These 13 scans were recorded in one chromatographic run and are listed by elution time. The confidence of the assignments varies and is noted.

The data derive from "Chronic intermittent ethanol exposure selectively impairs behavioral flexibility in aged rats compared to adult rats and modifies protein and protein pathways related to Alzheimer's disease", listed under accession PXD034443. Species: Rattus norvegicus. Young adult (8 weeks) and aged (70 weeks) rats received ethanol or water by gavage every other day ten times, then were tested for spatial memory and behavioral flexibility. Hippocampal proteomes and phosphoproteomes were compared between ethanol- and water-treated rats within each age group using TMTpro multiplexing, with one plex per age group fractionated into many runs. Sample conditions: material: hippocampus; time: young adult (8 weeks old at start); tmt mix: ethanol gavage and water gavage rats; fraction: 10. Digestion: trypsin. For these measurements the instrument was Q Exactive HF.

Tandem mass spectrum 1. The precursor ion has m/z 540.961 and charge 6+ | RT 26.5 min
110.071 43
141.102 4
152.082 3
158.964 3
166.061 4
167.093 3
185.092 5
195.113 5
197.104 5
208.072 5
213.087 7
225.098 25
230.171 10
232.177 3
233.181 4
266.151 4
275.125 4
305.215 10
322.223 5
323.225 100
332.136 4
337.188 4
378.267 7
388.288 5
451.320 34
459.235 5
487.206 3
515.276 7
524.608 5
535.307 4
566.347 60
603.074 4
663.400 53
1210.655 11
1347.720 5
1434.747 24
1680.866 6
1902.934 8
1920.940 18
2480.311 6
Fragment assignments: -
Proposed peptide: no peptide assigned

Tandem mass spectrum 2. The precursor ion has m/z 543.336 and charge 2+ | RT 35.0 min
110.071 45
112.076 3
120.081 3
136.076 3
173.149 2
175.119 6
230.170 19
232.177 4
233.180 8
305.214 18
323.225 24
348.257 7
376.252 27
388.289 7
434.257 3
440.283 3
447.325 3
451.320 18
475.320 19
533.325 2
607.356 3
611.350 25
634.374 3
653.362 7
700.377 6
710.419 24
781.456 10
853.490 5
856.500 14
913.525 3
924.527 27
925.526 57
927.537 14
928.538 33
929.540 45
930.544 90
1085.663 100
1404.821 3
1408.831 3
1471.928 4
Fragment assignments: -
Proposed peptide: no confident match

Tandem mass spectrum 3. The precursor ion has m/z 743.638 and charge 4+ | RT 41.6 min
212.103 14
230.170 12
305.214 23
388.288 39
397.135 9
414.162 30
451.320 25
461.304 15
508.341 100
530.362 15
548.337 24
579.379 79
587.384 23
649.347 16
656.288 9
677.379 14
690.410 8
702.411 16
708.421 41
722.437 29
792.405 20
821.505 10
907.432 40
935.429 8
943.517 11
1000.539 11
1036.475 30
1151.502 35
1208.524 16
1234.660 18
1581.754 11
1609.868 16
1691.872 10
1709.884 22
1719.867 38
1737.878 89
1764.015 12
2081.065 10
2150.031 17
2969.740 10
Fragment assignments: -
Proposed peptide: no reliable match

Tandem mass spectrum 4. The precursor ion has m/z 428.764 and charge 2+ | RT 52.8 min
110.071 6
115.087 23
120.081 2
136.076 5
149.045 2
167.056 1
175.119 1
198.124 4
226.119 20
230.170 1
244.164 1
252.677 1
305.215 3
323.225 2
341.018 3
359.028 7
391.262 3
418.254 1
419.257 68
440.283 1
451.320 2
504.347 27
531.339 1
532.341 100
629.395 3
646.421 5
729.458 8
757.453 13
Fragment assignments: -
Proposed peptide: unassigned

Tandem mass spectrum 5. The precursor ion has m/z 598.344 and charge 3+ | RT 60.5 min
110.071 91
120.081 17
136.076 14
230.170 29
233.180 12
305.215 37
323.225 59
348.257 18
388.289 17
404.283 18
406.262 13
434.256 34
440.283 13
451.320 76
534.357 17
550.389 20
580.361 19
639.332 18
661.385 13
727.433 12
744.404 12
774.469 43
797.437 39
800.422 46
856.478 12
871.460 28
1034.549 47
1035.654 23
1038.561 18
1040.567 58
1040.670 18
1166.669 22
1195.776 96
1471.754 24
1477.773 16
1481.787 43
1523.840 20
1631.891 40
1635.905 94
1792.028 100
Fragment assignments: -
Proposed peptide: no reliable match

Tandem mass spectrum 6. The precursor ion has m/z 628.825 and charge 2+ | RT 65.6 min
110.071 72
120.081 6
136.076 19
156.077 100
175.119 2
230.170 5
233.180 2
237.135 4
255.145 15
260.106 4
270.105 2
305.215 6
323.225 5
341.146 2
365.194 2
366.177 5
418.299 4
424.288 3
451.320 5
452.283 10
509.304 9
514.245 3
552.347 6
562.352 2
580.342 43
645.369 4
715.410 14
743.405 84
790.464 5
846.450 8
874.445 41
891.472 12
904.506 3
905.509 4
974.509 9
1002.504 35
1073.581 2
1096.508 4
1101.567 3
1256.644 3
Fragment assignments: -
Proposed peptide: not identified

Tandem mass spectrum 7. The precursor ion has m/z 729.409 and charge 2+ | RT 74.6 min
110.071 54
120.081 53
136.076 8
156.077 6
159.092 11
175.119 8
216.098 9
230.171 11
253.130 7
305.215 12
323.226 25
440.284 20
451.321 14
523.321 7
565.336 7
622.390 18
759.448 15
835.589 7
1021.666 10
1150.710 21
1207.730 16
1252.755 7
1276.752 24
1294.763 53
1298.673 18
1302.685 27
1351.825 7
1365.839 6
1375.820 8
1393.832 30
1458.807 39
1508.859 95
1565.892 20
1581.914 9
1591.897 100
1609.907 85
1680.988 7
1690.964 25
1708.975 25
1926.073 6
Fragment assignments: -
Proposed peptide: not identified

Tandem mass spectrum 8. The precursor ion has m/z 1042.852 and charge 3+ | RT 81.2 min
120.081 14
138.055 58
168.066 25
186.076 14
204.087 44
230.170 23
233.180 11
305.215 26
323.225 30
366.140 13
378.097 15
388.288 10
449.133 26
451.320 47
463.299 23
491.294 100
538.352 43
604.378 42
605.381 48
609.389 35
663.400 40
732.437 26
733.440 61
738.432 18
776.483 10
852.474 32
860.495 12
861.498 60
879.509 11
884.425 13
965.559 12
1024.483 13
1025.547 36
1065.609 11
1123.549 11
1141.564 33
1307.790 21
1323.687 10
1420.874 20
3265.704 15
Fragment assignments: -
Proposed peptide: none found

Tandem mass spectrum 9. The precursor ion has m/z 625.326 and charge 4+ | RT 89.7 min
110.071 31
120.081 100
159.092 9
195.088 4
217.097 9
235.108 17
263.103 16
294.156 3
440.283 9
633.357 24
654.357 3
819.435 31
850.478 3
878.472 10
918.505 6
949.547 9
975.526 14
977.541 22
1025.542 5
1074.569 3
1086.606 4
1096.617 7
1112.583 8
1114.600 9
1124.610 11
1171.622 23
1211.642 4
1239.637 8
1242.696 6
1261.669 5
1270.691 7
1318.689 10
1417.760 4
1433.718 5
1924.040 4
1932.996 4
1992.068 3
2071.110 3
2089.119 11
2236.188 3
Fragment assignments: -
Proposed peptide: not identified

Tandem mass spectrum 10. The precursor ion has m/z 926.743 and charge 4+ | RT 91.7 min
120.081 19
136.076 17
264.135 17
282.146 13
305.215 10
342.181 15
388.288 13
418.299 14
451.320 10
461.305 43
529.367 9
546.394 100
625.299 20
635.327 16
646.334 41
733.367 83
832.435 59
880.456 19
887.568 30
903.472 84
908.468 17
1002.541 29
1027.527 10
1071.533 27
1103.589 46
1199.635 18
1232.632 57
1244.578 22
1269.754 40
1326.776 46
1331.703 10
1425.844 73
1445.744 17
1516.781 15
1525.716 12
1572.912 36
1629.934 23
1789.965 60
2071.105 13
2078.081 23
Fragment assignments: -
Proposed peptide: unassigned

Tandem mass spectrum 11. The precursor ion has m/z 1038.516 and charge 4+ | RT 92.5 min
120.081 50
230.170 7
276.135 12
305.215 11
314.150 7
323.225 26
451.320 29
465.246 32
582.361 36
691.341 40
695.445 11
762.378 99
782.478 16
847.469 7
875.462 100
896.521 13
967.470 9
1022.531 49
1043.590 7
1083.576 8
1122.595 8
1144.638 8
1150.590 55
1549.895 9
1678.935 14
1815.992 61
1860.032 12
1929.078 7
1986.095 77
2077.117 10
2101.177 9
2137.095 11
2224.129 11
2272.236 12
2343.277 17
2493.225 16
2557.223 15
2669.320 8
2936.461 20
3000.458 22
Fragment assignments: -
Proposed peptide: no reliable match

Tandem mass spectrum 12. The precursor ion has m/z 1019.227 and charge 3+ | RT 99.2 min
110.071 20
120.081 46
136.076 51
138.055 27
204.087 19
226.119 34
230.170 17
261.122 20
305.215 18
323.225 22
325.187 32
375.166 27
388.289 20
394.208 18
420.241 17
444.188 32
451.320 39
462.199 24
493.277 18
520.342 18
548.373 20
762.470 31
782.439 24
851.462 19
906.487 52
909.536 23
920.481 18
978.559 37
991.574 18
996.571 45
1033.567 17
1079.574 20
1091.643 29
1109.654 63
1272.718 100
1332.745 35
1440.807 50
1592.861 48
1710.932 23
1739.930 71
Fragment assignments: y1 at 451.320, b1 at 420.241, b12^2 at 996.571, imm(H) at 110.071, imm(F) at 120.081, cleaved tag at 305.215
Proposed peptide: (tmtpro)-DGK(tmtpro)HLTLSNNFRSESDGHK(tmtpro) at M+1 - 0.25; alternatively (tmtpro)-EAVQLNVTATQQLLLM(ox)ASEM(ox)PK(tmtpro) - 0.25
Different peptides fit this precursor.

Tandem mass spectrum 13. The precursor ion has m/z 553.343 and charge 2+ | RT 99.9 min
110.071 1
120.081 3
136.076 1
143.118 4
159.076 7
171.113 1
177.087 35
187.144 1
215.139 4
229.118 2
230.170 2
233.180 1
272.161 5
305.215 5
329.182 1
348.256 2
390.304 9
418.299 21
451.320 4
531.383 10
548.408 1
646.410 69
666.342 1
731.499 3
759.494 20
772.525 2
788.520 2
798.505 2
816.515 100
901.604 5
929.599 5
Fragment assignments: -
Proposed peptide: no peptide assigned